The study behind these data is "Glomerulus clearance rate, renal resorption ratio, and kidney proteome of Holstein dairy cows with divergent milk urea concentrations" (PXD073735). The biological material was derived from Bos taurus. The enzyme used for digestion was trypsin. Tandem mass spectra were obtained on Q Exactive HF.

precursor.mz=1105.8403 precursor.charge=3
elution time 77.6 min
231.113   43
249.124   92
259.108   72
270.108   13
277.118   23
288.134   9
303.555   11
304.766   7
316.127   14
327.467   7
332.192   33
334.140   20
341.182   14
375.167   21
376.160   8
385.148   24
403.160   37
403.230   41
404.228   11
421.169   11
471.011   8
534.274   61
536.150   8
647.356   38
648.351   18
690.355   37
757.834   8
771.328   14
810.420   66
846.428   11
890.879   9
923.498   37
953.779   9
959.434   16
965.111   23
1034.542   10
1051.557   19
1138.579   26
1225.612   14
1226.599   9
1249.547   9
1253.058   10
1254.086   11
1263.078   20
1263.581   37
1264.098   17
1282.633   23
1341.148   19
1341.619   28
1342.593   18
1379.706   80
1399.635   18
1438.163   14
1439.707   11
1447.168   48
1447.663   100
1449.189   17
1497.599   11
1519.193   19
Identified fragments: y3 +GQK = 332.192; y4 +A = 403.230; y5 +M = 534.274; y6 +I = 647.356; y7 +Y = 810.420; y8 +L = 923.498; y9 +Q = 1051.557; y10 +S = 1138.579; y11 +S = 1225.612; y12 +G = 1282.633; y13 +P = 1379.706; y13(2+) = 690.355; y24(2+) = 1264.098; y27(2+) +DGV = 1399.635; b2 +EF = 277.118; b3 +G = 334.140; b4 +S = 421.169; b15(2+) = 757.834; y9-17 = 1034.542; b2-18 = 259.108; b3-18 = 316.127; b4-18 = 403.160; b8-18 = 771.328; a2 = 249.124; internal PDG = 270.108
Candidate sequences:
- EFGSPDGVCLHSVDAAFTCPGSSQLYIMAGQK (very strong, 99%)
Modifications: none
Molecular formula: C144H219N37O47S3
Precursor mass error: -1.7 ppm
Share of listed intensity explained: 56%
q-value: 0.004
Precursor neutral mass: 3314.499 Da
Order not fixed by the main ion series: E1-F2, D6-V8, C9-A15, A16-C19, G30-K32